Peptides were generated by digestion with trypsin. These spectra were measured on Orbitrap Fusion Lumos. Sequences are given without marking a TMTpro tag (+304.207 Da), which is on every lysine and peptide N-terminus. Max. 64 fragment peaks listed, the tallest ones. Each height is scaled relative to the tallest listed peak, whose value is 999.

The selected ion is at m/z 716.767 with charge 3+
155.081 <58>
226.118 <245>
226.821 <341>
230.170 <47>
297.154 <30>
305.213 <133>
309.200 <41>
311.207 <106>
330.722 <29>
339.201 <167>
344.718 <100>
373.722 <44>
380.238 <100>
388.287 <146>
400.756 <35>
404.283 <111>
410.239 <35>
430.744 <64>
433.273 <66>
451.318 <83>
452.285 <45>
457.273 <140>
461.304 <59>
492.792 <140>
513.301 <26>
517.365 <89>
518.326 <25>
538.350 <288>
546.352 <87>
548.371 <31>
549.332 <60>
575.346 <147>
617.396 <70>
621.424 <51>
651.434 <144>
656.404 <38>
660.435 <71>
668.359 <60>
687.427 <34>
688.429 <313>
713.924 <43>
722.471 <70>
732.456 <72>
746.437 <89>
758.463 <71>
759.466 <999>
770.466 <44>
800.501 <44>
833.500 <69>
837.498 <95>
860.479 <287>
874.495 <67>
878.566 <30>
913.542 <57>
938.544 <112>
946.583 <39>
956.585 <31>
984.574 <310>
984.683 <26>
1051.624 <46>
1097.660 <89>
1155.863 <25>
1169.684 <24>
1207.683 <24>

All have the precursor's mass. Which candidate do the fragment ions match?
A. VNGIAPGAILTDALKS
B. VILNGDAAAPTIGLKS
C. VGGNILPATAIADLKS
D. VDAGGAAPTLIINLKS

Result: A, VNGIAPGAILTDALKS.

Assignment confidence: 0.99
Peak annotations:
mz,ion
155.081,internal-PG
226.118,internal-APG
297.154,internal-APGA
305.213,whole tag
339.201,internal-GIAP
404.283,b1
452.285,internal-PGAIL
518.326,b2
538.350,y2
575.346,b3
651.434,y3
660.435,a4
688.429,b4
722.471,y4
732.456,internal-DALK
759.466,b5
837.498,y5
913.542,b7
938.544,y6
956.585,a8
984.574,b8
1051.624,y7
1097.660,b9